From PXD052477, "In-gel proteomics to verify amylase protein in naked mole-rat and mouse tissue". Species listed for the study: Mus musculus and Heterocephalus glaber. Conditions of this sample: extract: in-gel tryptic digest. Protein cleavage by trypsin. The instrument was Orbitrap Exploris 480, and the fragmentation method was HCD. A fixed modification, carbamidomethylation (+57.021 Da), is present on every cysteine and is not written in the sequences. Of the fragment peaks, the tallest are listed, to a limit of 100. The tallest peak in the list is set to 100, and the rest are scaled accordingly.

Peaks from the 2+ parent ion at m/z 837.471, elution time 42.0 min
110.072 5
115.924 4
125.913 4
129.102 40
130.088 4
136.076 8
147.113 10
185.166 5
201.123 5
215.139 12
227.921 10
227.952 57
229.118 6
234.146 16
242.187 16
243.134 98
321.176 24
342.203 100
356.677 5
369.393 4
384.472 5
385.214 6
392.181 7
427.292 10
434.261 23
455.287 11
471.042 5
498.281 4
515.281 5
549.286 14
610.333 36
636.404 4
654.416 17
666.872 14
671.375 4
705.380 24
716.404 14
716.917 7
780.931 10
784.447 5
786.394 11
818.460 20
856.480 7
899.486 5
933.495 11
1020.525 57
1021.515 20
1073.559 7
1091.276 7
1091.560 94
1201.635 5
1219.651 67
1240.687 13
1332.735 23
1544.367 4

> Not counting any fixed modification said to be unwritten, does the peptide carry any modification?
No modification to report.

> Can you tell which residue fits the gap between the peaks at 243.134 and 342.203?
The gap equals 99.069 and corresponds to valine (V), which has a residue mass of 99.068.

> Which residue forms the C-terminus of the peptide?
The residue is lysine (K).

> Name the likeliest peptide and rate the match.
IEVIKASDLGVDLSSK (near certain, 99%)

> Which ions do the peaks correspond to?
129.102 -> y(1)-18; 130.088 -> y(1)-17; 147.113 -> y(1); 201.123 -> internal-LS; 215.139 -> a(2); 229.118 -> internal-EV; 234.146 -> y(2); 242.187 -> internal-IK; 243.134 -> b(2); 321.176 -> y(3); 342.203 -> b(3); 427.292 -> a(4); 434.261 -> y(4); 455.287 -> b(4); 549.286 -> y(5); 610.333 -> y(12)^2; 636.404 -> b(6)-18; 654.416 -> b(6); 666.872 -> y(13)^2; 705.380 -> y(7); 716.404 -> y(14)^2; 780.931 -> y(15)^2; 818.460 -> y(8); 856.480 -> b(8); 933.495 -> y(9); 1020.525 -> y(10); 1073.559 -> y(11)-18; 1091.560 -> y(11); 1201.635 -> y(12)-18; 1219.651 -> y(12); 1240.687 -> b(12); 1332.735 -> y(13)

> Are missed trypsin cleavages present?
After K5; 1 in total.

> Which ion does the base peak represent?
m/z 342.203 is b(3): the first 3 residues (IEV), charge 1+.

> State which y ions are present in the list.
y1, y2, y3, y4, y5, y7, y8, y9, y10, y11, y12, y13, y14 and y15.

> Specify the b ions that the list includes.
b2, b3, b4, b6, b8 and b12.